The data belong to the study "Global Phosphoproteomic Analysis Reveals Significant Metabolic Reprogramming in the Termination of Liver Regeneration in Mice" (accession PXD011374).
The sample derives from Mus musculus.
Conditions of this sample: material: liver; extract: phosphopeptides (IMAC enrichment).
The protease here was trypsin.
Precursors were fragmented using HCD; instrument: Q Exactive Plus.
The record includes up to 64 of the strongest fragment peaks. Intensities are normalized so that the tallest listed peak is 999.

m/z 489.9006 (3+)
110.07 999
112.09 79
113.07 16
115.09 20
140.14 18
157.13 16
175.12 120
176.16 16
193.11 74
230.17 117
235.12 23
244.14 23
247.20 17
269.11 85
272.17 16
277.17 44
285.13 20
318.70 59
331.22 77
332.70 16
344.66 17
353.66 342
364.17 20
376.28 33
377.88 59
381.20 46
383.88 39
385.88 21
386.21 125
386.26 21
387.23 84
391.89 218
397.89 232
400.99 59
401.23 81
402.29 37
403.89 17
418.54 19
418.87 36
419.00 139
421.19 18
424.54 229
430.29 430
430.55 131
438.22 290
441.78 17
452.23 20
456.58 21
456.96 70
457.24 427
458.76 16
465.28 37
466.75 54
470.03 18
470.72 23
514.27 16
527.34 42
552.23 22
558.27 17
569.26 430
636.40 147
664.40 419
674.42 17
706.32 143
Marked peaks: 175.12 (y1), 331.22 (b1), 430.29 (b2), 527.34 (b3), 664.40 (b4), 332.70 (b4²⁺), 401.23 (b5²⁺), 466.75 (b6²⁺), 244.14 (y2-H3PO4), 381.20 (y3-H3PO4), 438.22 (y4-H3PO4), 569.26 (y5-H3PO4), 285.13 (y5-H3PO4²⁺), 706.32 (y6-H3PO4), 353.66 (y6-H3PO4²⁺), 470.72 (y8-H3PO4²⁺), 402.29 (a2), 636.40 (a4), 457.24 (precursor-H3PO4³⁺), 235.12 (int(PH)), 269.11 (int(HM)), 110.07 (immonium H), 112.09 (immonium R-NH3), 230.17 (intact tag)
Putative peptide: (tmt)-TVPHHMGHS(ph)R
Match confidence: 99%
Alternatives: none
Mods: a TMT 6/10/11-plex tag on the N-terminus and phosphorylation on S9
Calculated monoisotopic mass: 1466.6805 Da
Precursor error: -0.4 ppm
Species: Mus musculus
Measured neutral mass: 1466.680 Da